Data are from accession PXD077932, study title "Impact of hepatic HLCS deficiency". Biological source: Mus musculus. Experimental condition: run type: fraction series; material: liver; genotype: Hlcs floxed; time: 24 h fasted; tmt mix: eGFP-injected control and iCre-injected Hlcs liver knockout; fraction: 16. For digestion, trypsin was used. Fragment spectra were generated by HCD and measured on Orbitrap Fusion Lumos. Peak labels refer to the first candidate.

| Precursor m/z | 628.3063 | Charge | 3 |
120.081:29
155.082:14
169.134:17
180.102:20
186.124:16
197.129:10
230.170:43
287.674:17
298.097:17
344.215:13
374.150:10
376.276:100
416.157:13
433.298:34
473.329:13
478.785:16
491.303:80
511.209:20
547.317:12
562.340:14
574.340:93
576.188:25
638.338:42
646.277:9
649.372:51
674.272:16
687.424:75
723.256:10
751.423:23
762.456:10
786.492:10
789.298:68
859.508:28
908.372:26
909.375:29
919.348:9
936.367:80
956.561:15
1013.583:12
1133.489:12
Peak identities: immonium F at 120.081, internal PV-CO at 169.134, a(2)+ at 186.124, internal PV at 197.129, tag ion at 230.170, internal C(cam)H at 298.097, b(3)+ at 374.150, y(1)+ at 376.276, internal HYD at 416.157, y(2)+ at 491.303, b(4)+ at 511.209, y(3)-CH4SO+ at 574.340, internal C(cam)HYD at 576.188, y(3)+ at 638.338, a(5)+ at 646.277, b(5)+ at 674.272, y(4)-CH4SO+ at 687.424, y(4)+ at 751.423, y(5)-CH4SO+ at 786.492, b(6)+ at 789.298, a(7)+ at 908.372, a(7)+ isotope at 909.375, b(7)-NH3+ at 919.348, b(7)+ at 936.367
Ranking:
  NVC(cam)HYDFPVLM(ox)DK(tmt): 0.99
Mods: carbamidomethylation on C3, oxidation on M11 and a TMT 6/10/11-plex tag on K13 | Theoretical neutral mass: 1881.8956 Da | Share of listed intensity explained: 75% | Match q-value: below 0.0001 | Residues whose order the peaks leave open: N1-C3, P8-V9